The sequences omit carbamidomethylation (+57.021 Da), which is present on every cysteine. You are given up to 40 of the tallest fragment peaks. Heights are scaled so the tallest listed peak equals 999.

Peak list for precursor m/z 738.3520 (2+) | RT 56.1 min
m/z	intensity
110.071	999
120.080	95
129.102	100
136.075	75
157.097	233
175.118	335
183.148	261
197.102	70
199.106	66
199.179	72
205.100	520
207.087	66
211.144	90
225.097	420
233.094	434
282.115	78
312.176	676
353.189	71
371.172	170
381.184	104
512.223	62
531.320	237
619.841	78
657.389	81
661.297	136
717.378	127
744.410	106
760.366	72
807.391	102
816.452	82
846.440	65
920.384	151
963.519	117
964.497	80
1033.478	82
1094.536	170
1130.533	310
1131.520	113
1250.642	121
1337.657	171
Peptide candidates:
  TMLPLCVAYDHR 0.90
Modifications: only the fixed ones | Monoisotopic mass: 1474.7061 Da | Backbone bonds with an ion: 8 of 11 | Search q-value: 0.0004 | Organism: Nitrospira moscoviensis | Observed mass: 1474.689 Da | Order taken from the database: T1-M2, A8-D10
Labelled peaks:
110.071: imm. H
136.075: imm. Y
175.118: y(1)
183.148: internal LP-28
205.100: a(2)
211.144: internal LP
233.094: b(2)
312.176: y(2)
371.172: internal PLC
661.297: y(5)
760.366: y(6)
920.384: y(7)
1033.478: y(8)
1130.533: y(9)
Probable second peptide in the scan: HSGVMFVADVAVSR [z=2] - b(2) 225.097, b(3) 282.115, b(4) 381.184, b(5) 512.223, y(5) 531.320, y(8) 816.452, y(9) 963.519, y(12) 1250.642

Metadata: Sample source (organism): Nitrospira moscoviensis. Enzyme used for proteolysis: trypsin. Spectrometer: Q Exactive.